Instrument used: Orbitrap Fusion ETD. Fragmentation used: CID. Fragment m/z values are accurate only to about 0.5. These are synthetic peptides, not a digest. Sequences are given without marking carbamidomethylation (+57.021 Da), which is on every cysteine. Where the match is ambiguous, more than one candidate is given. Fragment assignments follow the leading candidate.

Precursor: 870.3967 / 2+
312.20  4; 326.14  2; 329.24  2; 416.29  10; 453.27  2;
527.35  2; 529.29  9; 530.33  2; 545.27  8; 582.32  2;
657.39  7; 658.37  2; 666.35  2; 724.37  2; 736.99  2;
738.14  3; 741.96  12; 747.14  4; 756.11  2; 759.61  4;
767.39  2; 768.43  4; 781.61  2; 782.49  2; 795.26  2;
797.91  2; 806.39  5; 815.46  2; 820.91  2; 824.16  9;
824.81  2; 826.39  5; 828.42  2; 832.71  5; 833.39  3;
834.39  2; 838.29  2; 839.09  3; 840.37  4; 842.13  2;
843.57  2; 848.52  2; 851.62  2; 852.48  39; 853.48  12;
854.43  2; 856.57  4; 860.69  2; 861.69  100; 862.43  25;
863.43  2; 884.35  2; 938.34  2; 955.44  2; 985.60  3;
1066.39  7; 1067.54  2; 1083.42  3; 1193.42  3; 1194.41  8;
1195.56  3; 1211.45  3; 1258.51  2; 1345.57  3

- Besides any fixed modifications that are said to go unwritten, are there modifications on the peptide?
  The answer is no.

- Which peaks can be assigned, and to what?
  [(529.29, "y5"), (657.39, "y6 +K"), (856.57, "y8 +AQ"), (985.60, "y9 +E"), (1258.51, "y12 +GSE"), (1345.57, "y13 +S"), (741.96, "y14 2+ +H"), (806.39, "y15 2+ +E"), (884.35, "b8"), (955.44, "b9 +A"), (1083.42, "b10 +Q"), (1211.45, "b11 +K"), (1066.39, "b10-NH3"), (1193.42, "b11-H2O"), (1194.41, "b11-NH3"), (824.16, "b15-H2O 2+"), (861.69, "p-H2O 2+"), (530.33, "y5 isotope"), (658.37, "y6 isotope"), (1067.54, "b10-NH3 isotope"), (1195.56, "b11-NH3 isotope")]

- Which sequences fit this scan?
  QEHSGSEEAQKPNLEG
Assignment confidence: 0.99

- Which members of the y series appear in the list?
  y5, y6, y8, y9, y12, y13, y14 and y15.

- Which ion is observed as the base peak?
  The peak at m/z 861.69 belongs to p-H2O 2+, i.e. the whole peptide after loss of water.